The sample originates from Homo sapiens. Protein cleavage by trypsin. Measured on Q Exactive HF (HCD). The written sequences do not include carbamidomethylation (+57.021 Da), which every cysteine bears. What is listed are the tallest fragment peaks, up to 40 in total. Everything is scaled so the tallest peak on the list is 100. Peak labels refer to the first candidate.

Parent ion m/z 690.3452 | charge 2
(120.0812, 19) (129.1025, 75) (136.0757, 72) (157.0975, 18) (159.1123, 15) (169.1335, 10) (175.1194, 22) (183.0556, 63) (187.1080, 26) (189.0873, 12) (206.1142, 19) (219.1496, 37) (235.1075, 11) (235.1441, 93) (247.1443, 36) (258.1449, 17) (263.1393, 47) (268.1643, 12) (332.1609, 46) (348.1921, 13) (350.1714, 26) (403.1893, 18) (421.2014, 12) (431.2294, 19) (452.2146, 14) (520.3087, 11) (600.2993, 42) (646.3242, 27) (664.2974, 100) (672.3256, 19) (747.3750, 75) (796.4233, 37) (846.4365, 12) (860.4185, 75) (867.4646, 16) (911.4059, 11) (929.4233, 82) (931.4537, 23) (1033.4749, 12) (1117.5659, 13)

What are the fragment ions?
452.21 y4, 664.30 y6, 860.42 y8, 931.45 y9, 1117.57 y11, 263.14 b2, 350.17 b3, 129.10 y1-H2O, 187.11 y2-NH3, 796.42 y8-CH4SO, 600.30 y12-NH3 2+, 332.16 b3-H2O, 431.23 b4-H2O, 235.14 a2, 258.14 internal SVA, 268.16 internal VAP, 136.08 imm. Y

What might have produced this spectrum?
YVSVAPVPDTM[+15.9949]GK
Certainty: very high, 99%